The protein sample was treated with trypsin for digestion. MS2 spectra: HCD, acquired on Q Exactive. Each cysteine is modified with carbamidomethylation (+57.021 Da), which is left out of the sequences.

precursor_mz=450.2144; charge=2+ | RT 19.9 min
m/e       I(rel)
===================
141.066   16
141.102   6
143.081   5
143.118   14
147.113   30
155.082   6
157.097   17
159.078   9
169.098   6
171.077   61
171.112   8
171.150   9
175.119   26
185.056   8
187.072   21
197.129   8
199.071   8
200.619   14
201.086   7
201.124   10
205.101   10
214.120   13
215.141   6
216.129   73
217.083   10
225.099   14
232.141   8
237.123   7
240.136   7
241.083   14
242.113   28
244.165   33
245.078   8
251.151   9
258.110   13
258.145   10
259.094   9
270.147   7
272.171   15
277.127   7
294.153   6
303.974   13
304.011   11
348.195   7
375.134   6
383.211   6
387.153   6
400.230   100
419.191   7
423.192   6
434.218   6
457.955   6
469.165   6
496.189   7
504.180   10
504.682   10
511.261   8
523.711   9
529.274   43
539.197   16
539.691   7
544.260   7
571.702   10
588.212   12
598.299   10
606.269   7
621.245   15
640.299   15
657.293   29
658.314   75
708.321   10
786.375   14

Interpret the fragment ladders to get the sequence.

For the precursor at m/z 450.2144 in charge state 2+, the neutral mass is 898.414 Da.

y ions: C-terminus first, starting mass water plus a proton (19.018):
y1 175.119: +156.101 = R
y2 232.141: +57.022 = G
y4 400.230: +168.089 = a gap that fits A + P (order open)
y5 529.274: +129.044 = E
y6 658.314: +129.040 = E
y ion 786.375: +128.061 = a gap that fits Q, or A + G (order open)
How far from the last y ion to MH+? 113.05 = A with the terminal +42.01

Beginning at a proton (1.007), read the b ions from the N-terminus:
b ion 171.077: +170.070 = a stretch that the mass alone does not identify
b ion 242.113: +71.036 = A

Joining the ladders at b 171.077 and y 786.375: 57.02 = G

These steps get as far as (+42.01)-AGAEE<gap 168.089>GR, leaving the gaps open.

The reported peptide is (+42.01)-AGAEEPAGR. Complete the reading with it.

- PA: calculated 168.090, observed 168.089
The whole peptide comes to 898.414 Da, against 898.414 measured.

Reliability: firm, 99%
Peak labels: 175.119: y1+, 232.141: y2+, 400.230: y4+, 200.619: y4++, 529.274: y5+, 658.314: y6+, 786.375: y8+, 171.077: b2+, 242.113: b3+, 511.261: y5-H2O+, 640.299: y6-H2O+, 143.081: a2+, 214.120: a3+, 258.110: GAE internal, 387.153: GAEE internal